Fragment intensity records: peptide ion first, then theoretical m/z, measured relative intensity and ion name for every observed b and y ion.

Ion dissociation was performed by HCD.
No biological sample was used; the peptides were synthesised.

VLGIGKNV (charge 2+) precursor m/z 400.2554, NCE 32
m=118.086 i=42 "y1+"
m=213.160 i=63 "b2+"
m=232.129 i=30 "y2+"
m=265.668 i=2 "y5++"
m=270.181 i=31 "b3+"
m=350.721 i=2 "y7++"
m=360.224 i=31 "y3+"
m=417.246 i=72 "y4+"
m=530.330 i=17 "y5+"
m=568.382 i=2 "b6+"
m=587.351 i=100 "y6+"
m=682.425 i=10 "b7+"
m=700.435 i=29 "y7+"

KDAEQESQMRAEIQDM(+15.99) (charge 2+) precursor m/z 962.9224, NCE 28
m=166.053 i=12 "y1+"
m=244.129 i=25 "b2+"
m=281.080 i=12 "y2+"
m=315.166 i=6 "b3+"
m=409.139 i=19 "y3+"
m=444.209 i=25 "b4+"
m=572.267 i=19 "b5+"
m=701.310 i=31 "b6+"
m=702.315 i=12 "b12++"
m=758.857 i=12 "b13++"
m=788.342 i=12 "b7+"
m=822.886 i=44 "b14++"
m=880.399 i=100 "b15++"
m=916.401 i=12 "b8+"
m=1009.444 i=19 "y8+"
m=1137.503 i=12 "y9+"
m=1224.535 i=31 "y10+"
m=1353.577 i=6 "y11+"
m=1481.636 i=6 "y12+"

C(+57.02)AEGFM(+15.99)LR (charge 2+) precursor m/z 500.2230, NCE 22
m=175.119 i=7 "y1+"
m=232.075 i=66 "b2+"
m=288.203 i=6 "y2+"
m=361.118 i=38 "b3+"
m=384.689 i=3 "y6++"
m=418.139 i=5 "b4+"
m=420.208 i=1 "y7++"
m=435.238 i=12 "y3+"
m=565.208 i=2 "b5+"
m=582.307 i=12 "y4+"
m=639.328 i=68 "y5+"
m=768.371 i=100 "y6+"
m=825.327 i=2 "b7+"
m=839.408 i=13 "y7+"

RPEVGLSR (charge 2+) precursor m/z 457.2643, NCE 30
m=175.119 i=57 "y1+"
m=254.161 i=17 "b2+"
m=262.151 i=3 "y2+"
m=370.208 i=3 "b7++"
m=379.214 i=26 "y7++"
m=383.204 i=22 "b3+"
m=432.257 i=9 "y4+"
m=482.272 i=6 "b4+"
m=531.325 i=40 "y5+"
m=539.294 i=20 "b5+"
m=652.378 i=35 "b6+"
m=660.367 i=20 "y6+"
m=739.410 i=34 "b7+"
m=757.420 i=100 "y7+"

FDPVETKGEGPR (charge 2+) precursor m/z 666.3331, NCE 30
m=263.103 i=3 "b2+"
m=329.193 i=4 "y3+"
m=360.155 i=3 "b3+"
m=437.225 i=2 "y8++"
m=486.759 i=3 "y9++"
m=515.257 i=7 "y5+"
m=535.285 i=100 "y10++"
m=588.266 i=2 "b5+"
m=592.799 i=7 "y11++"
m=643.352 i=4 "y6+"
m=744.400 i=10 "y7+"
m=873.442 i=17 "y8+"
m=874.430 i=4 "b8+"
m=972.511 i=4 "y9+"
m=1069.564 i=9 "y10+"

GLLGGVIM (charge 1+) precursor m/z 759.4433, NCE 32
m=150.058 i=4 "y1+"
m=171.113 i=17 "b2+"
m=263.142 i=45 "y2+"
m=284.197 i=21 "b3+"
m=341.218 i=13 "b4+"
m=398.240 i=59 "b5+"
m=476.254 i=5 "y5+"
m=497.308 i=100 "b6+"
m=610.392 i=12 "b7+"

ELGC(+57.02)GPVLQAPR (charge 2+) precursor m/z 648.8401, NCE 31
m=175.119 i=7 "y1+"
m=243.134 i=10 "b2+"
m=272.172 i=25 "y2+"
m=300.155 i=5 "b3+"
m=343.209 i=35 "y3+"
m=390.740 i=18 "y7++"
m=419.251 i=10 "y8++"
m=460.186 i=2 "b4+"
m=471.267 i=34 "y4+"
m=499.266 i=10 "y9++"
m=517.208 i=2 "b5+"
m=527.777 i=3 "y10++"
m=584.352 i=50 "y5+"
m=683.420 i=9 "y6+"
m=780.473 i=66 "y7+"
m=826.413 i=1 "b8+"
m=837.494 i=100 "y8+"
m=997.525 i=16 "y9+"
m=1054.546 i=54 "y10+"

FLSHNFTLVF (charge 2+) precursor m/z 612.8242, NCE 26
m=166.086 i=39 "y1+"
m=261.160 i=2 "b2+"
m=265.155 i=30 "y2+"
m=424.208 i=8 "b7++"
m=480.751 i=16 "b8++"
m=530.285 i=6 "b9++"
m=599.294 i=3 "b5+"
m=746.362 i=5 "b6+"
m=847.410 i=25 "b7+"
m=960.494 i=100 "b8+"
m=964.489 i=2 "y8+"
m=1059.562 i=34 "b9+"

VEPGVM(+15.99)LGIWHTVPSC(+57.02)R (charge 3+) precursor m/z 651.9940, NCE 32
m=175.119 i=8 "y1+"
m=229.118 i=33 "b2+"
m=428.708 i=13 "y7++"
m=482.261 i=2 "b5+"
m=519.234 i=100 "y4+"
m=521.748 i=2 "y8++"
m=578.290 i=3 "y9++"
m=606.801 i=8 "y10++"
m=618.303 i=28 "y5+"
m=663.343 i=11 "y11++"
m=719.350 i=57 "y6+"
m=736.860 i=15 "y12++"
m=786.395 i=3 "y13++"
m=814.905 i=19 "y14++"
m=856.409 i=27 "y7+"
m=863.432 i=50 "y15++"
m=1042.489 i=18 "y8+"
m=1155.573 i=3 "y9+"
m=1212.594 i=10 "y10+"

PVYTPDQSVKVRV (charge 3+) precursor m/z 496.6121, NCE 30
m=118.086 i=11 "y1+"
m=197.128 i=30 "b2+"
m=274.187 i=4 "y2+"
m=360.192 i=5 "b3+"
m=408.259 i=8 "y7++"
m=461.239 i=7 "b4+"
m=465.772 i=5 "y8++"
m=501.351 i=10 "y4+"
m=514.298 i=100 "y9++"
m=564.822 i=26 "y10++"
m=600.419 i=5 "y5+"
m=646.354 i=47 "y11++"
m=695.888 i=15 "y12++"
m=815.510 i=6 "y7+"
m=930.537 i=3 "y8+"
m=1027.589 i=23 "y9+"

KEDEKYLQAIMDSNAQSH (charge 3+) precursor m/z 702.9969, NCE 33
m=156.077 i=100 "y1+"
m=186.087 i=2 "y3++"
m=243.109 i=72 "y2+"
m=258.145 i=9 "b2+"
m=371.167 i=25 "y3+"
m=373.172 i=14 "b3+"
m=397.190 i=3 "b6++"
m=442.204 i=22 "y4+"
m=453.732 i=8 "b7++"
m=502.214 i=15 "b4+"
m=517.761 i=4 "b8++"
m=537.238 i=2 "y10++"
m=553.280 i=19 "b9++"
m=556.247 i=13 "y5+"
m=609.822 i=5 "b10++"
m=630.309 i=17 "b5+"
m=643.279 i=31 "y6+"
m=732.856 i=3 "b12++"
m=758.306 i=44 "y7+"
m=776.372 i=6 "b13++"
m=793.373 i=8 "b6+"
m=803.388 i=2 "y14++"
m=833.393 i=1 "b14++"
m=889.347 i=45 "y8+"
m=906.457 i=11 "b7+"
m=976.457 i=3 "b17++"
m=1002.431 i=12 "y9+"
m=1034.515 i=3 "b8+"
m=1073.468 i=10 "y10+"
m=1105.552 i=7 "b9+"
m=1218.636 i=3 "b10+"

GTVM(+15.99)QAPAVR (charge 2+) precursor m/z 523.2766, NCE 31
m=159.076 i=8 "b2+"
m=175.119 i=21 "y1+"
m=257.161 i=1 "y5++"
m=258.145 i=7 "b3+"
m=274.187 i=3 "y2+"
m=345.224 i=4 "y3+"
m=394.708 i=35 "y7++"
m=405.180 i=8 "b4+"
m=442.277 i=100 "y4+"
m=444.242 i=15 "y8++"
m=513.314 i=71 "y5+"
m=604.276 i=1 "b6+"
m=641.373 i=98 "y6+"
m=788.408 i=61 "y7+"
m=887.477 i=8 "y8+"

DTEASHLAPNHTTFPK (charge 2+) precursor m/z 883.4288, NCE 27
m=244.166 i=55 "y2+"
m=391.234 i=22 "y3+"
m=492.282 i=25 "y4+"
m=631.836 i=31 "y11++"
m=641.253 i=51 "b6+"
m=675.352 i=44 "y12++"
m=710.870 i=28 "y13++"
m=754.337 i=51 "b7+"
m=761.850 i=40 "b14++"
m=825.374 i=69 "b8+"
m=825.915 i=35 "y15++"
m=941.484 i=84 "y8+"
m=1012.521 i=100 "y9+"
m=1125.605 i=39 "y10+"
m=1522.692 i=36 "b14+"